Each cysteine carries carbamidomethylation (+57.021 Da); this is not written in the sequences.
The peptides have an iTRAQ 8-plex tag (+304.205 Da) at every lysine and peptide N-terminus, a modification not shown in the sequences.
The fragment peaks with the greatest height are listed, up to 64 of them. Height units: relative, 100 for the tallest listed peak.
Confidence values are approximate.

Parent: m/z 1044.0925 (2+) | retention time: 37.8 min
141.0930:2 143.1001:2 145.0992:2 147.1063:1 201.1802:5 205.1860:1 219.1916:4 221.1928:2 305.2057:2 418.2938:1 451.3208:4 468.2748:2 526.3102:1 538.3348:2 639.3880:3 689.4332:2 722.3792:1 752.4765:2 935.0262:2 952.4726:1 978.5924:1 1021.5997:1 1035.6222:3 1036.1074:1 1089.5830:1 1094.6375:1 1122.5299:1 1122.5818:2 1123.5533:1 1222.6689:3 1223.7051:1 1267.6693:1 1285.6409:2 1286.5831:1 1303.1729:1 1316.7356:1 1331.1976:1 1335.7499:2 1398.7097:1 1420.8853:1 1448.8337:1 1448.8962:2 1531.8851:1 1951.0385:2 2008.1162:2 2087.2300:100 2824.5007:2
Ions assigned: {"y1": 451.3208, "y3": 639.3880, "y4": 752.4765, "b1": 418.2938, "b7": 1222.6689, "b8": 1335.7499, "b9": 1448.8337, "b10-H2O": 1531.8851, "parent": 2087.2300}
Candidate: IRDLYEQIITSK [very likely]
Modifications: only the fixed ones
Monoisotopic mass: 2086.2248 Da
Error: -26.0 ppm
Taxon: Arachis hypogaea
Measured neutral mass: 2086.170 Da
Order taken from the database: R2-Q7, T10-S11

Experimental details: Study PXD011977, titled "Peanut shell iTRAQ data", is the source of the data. The sample was taken from Arachis hypogaea. Recorded for this sample: run type: fraction series; material: shell; extract: high-pH reversed-phase peptide fraction; itraq channels: mixed treatment conditions. Proteins were digested with trypsin. The instrument used was TripleTOF 5600.